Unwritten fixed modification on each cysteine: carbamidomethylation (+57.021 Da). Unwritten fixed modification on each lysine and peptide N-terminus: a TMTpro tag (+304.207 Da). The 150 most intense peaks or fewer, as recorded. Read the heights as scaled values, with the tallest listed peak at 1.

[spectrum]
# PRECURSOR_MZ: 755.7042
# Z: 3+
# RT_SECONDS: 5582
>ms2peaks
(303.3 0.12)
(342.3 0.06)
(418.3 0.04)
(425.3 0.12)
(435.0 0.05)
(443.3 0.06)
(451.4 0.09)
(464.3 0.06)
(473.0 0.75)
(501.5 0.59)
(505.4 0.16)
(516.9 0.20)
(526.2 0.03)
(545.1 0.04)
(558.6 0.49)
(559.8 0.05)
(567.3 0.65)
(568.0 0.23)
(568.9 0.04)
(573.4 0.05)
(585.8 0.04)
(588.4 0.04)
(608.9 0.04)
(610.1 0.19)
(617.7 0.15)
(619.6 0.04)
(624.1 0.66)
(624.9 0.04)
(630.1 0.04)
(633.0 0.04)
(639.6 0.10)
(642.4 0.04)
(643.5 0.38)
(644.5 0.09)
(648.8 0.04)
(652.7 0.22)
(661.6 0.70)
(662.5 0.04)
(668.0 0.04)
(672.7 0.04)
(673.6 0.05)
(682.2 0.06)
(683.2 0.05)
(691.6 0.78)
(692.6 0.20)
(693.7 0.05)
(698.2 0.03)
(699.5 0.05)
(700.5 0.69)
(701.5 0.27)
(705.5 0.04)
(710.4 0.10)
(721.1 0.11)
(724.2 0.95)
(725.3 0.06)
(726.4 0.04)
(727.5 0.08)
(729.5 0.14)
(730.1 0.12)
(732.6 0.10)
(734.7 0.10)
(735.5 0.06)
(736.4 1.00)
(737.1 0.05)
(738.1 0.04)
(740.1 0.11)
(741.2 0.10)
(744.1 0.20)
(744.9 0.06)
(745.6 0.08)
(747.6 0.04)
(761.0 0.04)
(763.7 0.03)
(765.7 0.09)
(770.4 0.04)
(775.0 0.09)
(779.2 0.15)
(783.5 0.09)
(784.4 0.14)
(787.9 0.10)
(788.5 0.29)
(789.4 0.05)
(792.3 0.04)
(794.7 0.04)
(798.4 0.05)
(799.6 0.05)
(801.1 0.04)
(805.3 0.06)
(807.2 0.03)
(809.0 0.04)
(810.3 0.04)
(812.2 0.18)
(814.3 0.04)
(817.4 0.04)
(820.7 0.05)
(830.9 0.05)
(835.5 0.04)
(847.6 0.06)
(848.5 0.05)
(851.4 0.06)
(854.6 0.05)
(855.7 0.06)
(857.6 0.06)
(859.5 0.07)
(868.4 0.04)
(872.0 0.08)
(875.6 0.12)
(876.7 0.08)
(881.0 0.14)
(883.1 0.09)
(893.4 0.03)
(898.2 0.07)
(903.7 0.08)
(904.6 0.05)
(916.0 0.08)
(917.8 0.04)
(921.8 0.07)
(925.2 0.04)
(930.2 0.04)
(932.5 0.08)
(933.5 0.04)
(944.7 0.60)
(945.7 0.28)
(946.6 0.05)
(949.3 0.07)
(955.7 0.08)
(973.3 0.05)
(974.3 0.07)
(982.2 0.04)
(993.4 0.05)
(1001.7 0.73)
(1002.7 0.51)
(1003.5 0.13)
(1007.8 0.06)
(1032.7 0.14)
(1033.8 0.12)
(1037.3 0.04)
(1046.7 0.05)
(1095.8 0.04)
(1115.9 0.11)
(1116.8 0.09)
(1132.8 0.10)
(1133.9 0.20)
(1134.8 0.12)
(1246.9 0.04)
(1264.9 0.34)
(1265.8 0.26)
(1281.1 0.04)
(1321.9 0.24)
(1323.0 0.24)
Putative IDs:
1. TVWPDETMGPFGPQDQR | high
Modified residues: only the fixed ones
Molecular formula: C94[13C]7H150N24[15N]2O31S
Calculated mass: 2264.0857 Da
Mass error: +2.3 ppm
Cleavages seen: 12 of 16
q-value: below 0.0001
From protein: Cobalamin trafficking protein CblD (MMADHC, Q9H3L0)
Stretches of unproven order: T1-V2, P4-D5, P13-Q14, Q16-R17
Identified fragments: 303.3 is y2, 418.3 is y3, 473.0 is y8++, 501.5 is y9++, 505.4 is b2, 567.3 is y10++, 617.7 is y11++, 624.1 is b8-H2O++, 643.5 is y5, 644.5 is y5 isotope, 652.7 is b9-H2O++, 661.6 is b9++, 691.6 is b3, 692.6 is b3 isotope, 700.5 is y6, 701.5 is y6 isotope, 779.2 is y14-H2O++, 783.5 is b11++, 787.9 is y14++, 812.2 is b12++, 847.6 is y7, 875.6 is a5, 881.0 is y15++, 903.7 is b5, 904.6 is b5 isotope, 944.7 is y8, 945.7 is y8 isotope, 1001.7 is y9, 1002.7 is y9 isotope, 1032.7 is b6, 1132.8 is y10, 1133.9 is b7, 1134.8 is b7 isotope, 1264.9 is b8, 1265.8 is b8 isotope, 1321.9 is b9, 1323.0 is b9 isotope

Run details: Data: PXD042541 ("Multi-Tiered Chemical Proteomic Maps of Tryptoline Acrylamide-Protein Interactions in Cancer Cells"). The sample comes from Homo sapiens. The study maps protein targets of stereochemically defined, alkyne-tagged tryptoline acrylamide electrophiles (stereoprobes) in human cancer cells. It combines protein-directed and cysteine-directed activity-based protein profiling of compound-treated cells. Each run appears to combine several compound treatments in one multiplexed sample. Sample details: strain: Ramos; material: cells. Cleavage enzyme: trypsin. Which fragmentation method? CID. The fragment scans are low resolution (about ±0.5 m/z).